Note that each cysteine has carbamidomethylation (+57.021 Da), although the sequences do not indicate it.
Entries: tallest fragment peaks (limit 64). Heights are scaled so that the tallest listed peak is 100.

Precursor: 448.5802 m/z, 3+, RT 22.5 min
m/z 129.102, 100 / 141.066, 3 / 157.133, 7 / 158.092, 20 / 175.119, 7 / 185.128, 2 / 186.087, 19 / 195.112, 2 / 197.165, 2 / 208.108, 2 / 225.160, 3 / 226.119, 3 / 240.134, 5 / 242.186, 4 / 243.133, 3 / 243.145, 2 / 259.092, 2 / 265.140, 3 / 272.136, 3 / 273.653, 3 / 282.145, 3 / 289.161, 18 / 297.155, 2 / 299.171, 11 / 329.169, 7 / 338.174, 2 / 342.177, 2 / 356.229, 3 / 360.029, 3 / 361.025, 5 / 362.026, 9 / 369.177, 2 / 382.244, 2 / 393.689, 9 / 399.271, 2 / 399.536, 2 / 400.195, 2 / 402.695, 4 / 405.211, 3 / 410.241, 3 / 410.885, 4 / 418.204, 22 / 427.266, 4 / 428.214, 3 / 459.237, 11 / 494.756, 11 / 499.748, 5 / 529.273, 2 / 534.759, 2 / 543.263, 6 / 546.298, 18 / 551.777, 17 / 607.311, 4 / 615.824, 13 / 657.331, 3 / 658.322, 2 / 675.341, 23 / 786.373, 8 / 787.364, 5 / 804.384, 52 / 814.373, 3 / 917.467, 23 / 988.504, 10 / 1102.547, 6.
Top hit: LKNAIEEKENR
Assignment confidence: firm
Elemental formula: C56H98N18O20
Theoretical neutral mass: 1342.7205 Da
Error: -1.3 ppm
Share of listed intensity explained: 70%
Observed mass: 1342.719 Da
Peak assignments:
157.133,AI-CO internal
158.092,y1-NH3
175.119,y1
185.128,AI internal
186.087,NA internal
225.160,b2-NH3
242.186,b2
243.133,IE internal
243.145,KN internal
259.092,EE internal
265.140,y4-NH3 2+
272.136,y2-NH3
273.653,y4 2+
289.161,y2
299.171,NAI internal
329.169,y5-H2O 2+
338.174,y5 2+
356.229,b3
393.689,y6-H2O 2+
399.271,a4
400.195,y3-H2O
402.695,y6 2+
410.241,b4-NH3
410.885,y10 3+
418.204,y3
427.266,b4
428.214,NAIE internal
459.237,y7 2+
494.756,y8 2+
529.273,y4-NH3
543.263,y9-NH3 2+
546.298,y4
551.777,y9 2+
607.311,y10-NH3 2+
615.824,y10 2+
657.331,y5-H2O
675.341,y5
786.373,y6-H2O
787.364,y6-NH3
804.384,y6
917.467,y7
988.504,y8
1102.547,y9

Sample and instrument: The digesting enzyme was trypsin. Instrument used: Orbitrap Fusion.